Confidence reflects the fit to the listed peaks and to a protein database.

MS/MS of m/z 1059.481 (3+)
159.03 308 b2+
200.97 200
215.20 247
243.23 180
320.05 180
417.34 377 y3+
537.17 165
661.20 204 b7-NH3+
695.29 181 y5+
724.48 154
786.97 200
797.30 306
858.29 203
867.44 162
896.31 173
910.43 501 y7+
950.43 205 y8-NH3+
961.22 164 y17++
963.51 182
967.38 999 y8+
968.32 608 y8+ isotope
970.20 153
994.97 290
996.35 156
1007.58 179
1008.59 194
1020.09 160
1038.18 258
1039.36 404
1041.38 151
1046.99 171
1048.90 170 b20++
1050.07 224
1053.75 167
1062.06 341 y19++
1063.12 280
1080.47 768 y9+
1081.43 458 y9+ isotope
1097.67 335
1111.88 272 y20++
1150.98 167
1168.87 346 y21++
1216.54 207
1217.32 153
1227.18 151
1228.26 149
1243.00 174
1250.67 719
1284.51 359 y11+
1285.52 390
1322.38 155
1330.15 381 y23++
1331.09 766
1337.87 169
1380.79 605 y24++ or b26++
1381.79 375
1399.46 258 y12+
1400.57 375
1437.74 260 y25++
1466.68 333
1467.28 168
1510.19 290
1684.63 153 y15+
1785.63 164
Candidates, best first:
1. SASGNTC[Carbamidomethyl]YNVTTHVDGIDGFLGNTYDELR (very high, 99%)
Mods: carbamidomethylation on C7
Molecular formula: C134H202N38O50S
Calculated monoisotopic mass: 3175.4153 Da
Backbone bonds with an ion: 15 of 28
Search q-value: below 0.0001
Protein match: Uncharacterized protein (HMPREF0389_01455, D6GTL7)
Residues: 174-202
Species: Filifactor alocis
Measured neutral mass: 3175.421 Da
Order not shown by the fragments: S1-A2, S3-G4, N5-T6, C7-Y8, H13-V14, D15-I17, G19-F20, N23-T24, Y25-D26, E27-R29

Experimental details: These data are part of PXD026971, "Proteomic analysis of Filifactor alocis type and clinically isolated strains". Organism: Filifactor alocis. Recorded for this sample: material: cells; medium: fastidious anaerobe agar; time: 3 days; extract: tryptic digest (PreOmics iST). The enzyme used for digestion was trypsin. Instrument: Orbitrap Fusion, HCD. Fragment m/z values are accurate only to about 0.5.